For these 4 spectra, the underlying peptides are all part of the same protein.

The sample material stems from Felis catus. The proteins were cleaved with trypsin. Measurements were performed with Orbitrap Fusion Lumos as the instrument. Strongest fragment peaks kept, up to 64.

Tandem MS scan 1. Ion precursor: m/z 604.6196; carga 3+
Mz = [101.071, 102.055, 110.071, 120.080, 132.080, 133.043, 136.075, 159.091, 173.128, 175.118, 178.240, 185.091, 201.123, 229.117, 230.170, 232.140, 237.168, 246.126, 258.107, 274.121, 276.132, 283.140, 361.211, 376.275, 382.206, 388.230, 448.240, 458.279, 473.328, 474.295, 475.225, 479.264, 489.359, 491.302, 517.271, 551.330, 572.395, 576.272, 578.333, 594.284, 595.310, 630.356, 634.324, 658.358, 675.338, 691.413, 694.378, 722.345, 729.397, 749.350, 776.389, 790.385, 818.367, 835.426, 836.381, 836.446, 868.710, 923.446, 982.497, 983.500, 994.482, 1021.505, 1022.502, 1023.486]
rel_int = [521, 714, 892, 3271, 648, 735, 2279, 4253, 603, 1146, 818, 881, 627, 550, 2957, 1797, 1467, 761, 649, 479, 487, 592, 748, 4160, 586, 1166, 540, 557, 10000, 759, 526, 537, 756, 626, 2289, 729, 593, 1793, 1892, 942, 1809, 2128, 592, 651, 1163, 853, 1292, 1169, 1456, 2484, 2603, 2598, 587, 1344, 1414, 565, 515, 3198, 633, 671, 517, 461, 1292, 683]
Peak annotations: {"imm. E": 102.06, "imm. C(cam)": 133.04, "imm. W": 159.09, "y1": 175.12, "cleaved tag": 230.17, "b1": 361.21, "y4": 388.23, "b2": 474.30, "y5": 517.27, "y6": 630.36, "b3": 634.32, "b4": 749.35, "y7": 790.39, "b5-18": 818.37, "b5": 836.38}
Peptide call: (tmt)-MLC(cam)DSWC(cam)IEAAAR (confident, 99%)

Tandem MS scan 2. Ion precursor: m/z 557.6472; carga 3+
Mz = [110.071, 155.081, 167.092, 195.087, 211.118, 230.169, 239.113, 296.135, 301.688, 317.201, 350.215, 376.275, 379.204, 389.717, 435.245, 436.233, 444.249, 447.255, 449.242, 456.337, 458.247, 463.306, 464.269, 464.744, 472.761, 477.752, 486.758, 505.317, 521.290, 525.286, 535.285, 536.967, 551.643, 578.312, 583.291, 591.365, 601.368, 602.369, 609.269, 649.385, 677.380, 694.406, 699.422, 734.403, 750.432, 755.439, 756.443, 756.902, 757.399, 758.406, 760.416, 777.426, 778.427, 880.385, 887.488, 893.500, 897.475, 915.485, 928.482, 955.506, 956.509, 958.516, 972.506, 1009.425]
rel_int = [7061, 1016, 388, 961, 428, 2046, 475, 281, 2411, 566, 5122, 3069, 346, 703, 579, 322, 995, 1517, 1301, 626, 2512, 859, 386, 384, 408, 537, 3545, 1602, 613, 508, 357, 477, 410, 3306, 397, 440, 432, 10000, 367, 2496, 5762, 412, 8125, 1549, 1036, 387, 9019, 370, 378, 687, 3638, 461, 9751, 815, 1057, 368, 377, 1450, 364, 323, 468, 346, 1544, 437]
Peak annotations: {"imm. H": 110.07, "int(GP)": 155.08, "int(HG-28)": 167.09, "int(HG)": 195.09, "int(TH-28)": 211.12, "cleaved tag": 230.17, "int(TH)": 239.11, "int(THG)": 296.14, "y3^2": 301.69, "b1": 317.20, "y4^2": 350.22, "y1": 376.28, "y6^2": 447.26, "b7-18^2": 449.24, "b7^2": 458.25, "b2": 464.27, "b8-18^2": 477.75, "b8^2": 486.76, "y2": 505.32, "b3": 521.29, "b9^2": 535.29, "parent-18^3": 551.64, "b4": 578.31, "y3": 602.37, "a5": 649.39, "b5": 677.38, "y4": 699.42, "a6": 750.43, "y5": 756.44, "b6-18": 760.42, "b6": 778.43, "a7": 887.49, "y6": 893.50, "b7-18": 897.48, "b7": 915.49, "b8": 972.51}
Peptide call: (tmt)-SFGGVTHGPPEK(tmt) (confident, 99%)

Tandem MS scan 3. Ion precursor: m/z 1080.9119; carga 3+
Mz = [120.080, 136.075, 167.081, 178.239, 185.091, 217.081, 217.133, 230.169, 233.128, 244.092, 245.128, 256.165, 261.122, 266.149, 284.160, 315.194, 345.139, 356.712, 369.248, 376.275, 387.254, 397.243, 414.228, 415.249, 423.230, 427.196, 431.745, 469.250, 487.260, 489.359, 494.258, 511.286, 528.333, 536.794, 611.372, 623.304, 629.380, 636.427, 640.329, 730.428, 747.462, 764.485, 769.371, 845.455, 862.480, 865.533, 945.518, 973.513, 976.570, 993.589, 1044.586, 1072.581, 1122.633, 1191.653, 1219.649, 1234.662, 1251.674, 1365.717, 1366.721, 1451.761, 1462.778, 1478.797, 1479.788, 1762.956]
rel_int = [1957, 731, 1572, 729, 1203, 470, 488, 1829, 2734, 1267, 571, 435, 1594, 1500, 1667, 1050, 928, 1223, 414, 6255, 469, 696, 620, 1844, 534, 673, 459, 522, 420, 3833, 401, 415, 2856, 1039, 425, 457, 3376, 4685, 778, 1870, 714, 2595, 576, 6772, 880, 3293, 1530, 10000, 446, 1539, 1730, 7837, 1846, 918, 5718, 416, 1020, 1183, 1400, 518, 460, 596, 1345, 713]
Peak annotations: {"imm. F": 120.08, "imm. Y": 136.08, "int(PS-18)": 167.08, "int(PS)": 185.09, "int(TD)": 217.08, "int(FP-28)": 217.13, "cleaved tag": 230.17, "int(PY-28)": 233.13, "int(DQ)": 244.09, "int(FP)": 245.13, "int(PY)": 261.12, "int(PSV-18)": 266.15, "int(PSV)": 284.16, "int(TDQ)": 345.14, "y1": 376.28, "a2": 387.25, "b2-18": 397.24, "b2": 415.25, "y2": 489.36, "int(PSVLN)": 511.29, "b3": 528.33, "b4-18": 611.37, "b4": 629.38, "y3": 636.43, "int(PSVLNE)": 640.33, "b5": 730.43, "y4-17": 747.46, "y4": 764.49, "b6": 845.46, "y5": 865.53, "a7": 945.52, "b7": 973.51, "y6-17": 976.57, "y6": 993.59, "a8": 1044.59, "b8": 1072.58, "y7": 1122.63, "a9": 1191.65, "b9": 1219.65, "y8": 1251.67, "y9": 1365.72, "y9+i": 1366.72, "y10": 1478.80}
Peptide call: (tmt)-GQLTTDQVFPYPSVLNEEQTQFLK(tmt) (confident, 99%)

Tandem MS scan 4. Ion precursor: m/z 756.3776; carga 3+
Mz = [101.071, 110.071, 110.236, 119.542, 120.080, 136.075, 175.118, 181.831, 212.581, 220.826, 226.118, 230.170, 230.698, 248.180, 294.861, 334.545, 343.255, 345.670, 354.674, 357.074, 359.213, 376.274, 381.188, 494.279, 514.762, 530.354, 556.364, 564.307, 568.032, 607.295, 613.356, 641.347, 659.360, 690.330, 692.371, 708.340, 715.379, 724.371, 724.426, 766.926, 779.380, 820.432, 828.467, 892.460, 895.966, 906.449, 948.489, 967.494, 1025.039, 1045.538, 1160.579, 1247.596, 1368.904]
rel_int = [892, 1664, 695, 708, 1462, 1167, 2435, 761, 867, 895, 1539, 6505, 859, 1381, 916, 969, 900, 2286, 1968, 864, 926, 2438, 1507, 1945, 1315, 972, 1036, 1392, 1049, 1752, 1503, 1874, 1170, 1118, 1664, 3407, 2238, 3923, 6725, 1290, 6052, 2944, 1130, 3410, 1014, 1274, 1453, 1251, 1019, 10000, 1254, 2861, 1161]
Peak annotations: {"imm. Q": 101.07, "imm. F": 120.08, "y1": 175.12, "int(PQ)": 226.12, "cleaved tag": 230.17, "b1": 359.21, "y8-17^2": 514.76, "y4": 564.31, "b3": 607.30, "b4-18": 690.33, "y5": 692.37, "b4": 708.34, "b5-64": 715.38, "b5": 779.38, "y6": 820.43, "b6-64": 828.47, "b6": 892.46, "y7": 948.49, "y8": 1045.54, "y9": 1160.58, "y10": 1247.60}
Peptide call: (tmt)-ETM(ox)TALQSDPQQQELFR (confident, 99%)

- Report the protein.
  Very long-chain specific acyl-CoA dehydrogenase, mitochondrial (ACADVL, A0ABI7XNW4).

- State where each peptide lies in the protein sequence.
  GQLTTDQVFPYPSVLNEEQTQFLK (80-103), SFGGVTHGPPEK (287-298), MLCDSWCIEAAAR (629-641), ETMTALQSDPQQQELFR (644-660).

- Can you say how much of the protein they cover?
  Covered: 66 of 683 residues = 10%.